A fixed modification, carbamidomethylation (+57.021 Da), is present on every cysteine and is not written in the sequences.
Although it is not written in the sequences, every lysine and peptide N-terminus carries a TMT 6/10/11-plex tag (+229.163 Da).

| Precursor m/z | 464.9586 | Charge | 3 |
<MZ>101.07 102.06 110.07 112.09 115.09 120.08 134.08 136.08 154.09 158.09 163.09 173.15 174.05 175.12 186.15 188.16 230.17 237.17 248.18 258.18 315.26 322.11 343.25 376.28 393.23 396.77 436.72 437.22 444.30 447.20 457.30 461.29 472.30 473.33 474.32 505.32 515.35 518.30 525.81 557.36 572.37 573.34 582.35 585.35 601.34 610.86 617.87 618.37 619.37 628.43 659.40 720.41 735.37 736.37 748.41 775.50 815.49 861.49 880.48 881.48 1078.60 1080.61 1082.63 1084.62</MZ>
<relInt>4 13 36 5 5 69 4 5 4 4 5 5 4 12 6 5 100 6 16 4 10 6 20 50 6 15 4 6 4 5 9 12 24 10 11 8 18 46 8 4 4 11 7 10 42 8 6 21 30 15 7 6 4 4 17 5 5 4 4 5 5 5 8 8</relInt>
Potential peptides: {"IEEFIRK": "80%", "LEEFLRK": "20%"}
These differ only by I and L, which have the same mass.
Explained peaks under the best match: y1 +K = 376.28; y4²⁺ +FIR = 396.77; y5²⁺ +E = 461.29; y6²⁺ +E = 525.81; b1 +I = 343.25; b2 +E = 472.30; b3 +E = 601.34; b4 +F = 748.41; b5 +I = 861.49; y2-NH3 = 515.35; y2-NH3²⁺ = 258.18; y3-NH3 = 628.43; y4-NH3 = 775.50; a1 = 315.26; a2 = 444.30; a3 = 573.34; a4 = 720.41; E immonium = 102.06; R-NH3 immonium = 112.09; F immonium = 120.08; intact tag = 230.17

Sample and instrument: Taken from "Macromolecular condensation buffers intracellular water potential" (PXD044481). The sample is from Mus musculus. Sample details: material: primary lung fibroblasts; tmt channels: control, hypoosmotic, hyperosmotic, low temperature, high temperature (duplicates) mixed in one run. Enzyme used for proteolysis: trypsin. Acquired on Q Exactive with HCD.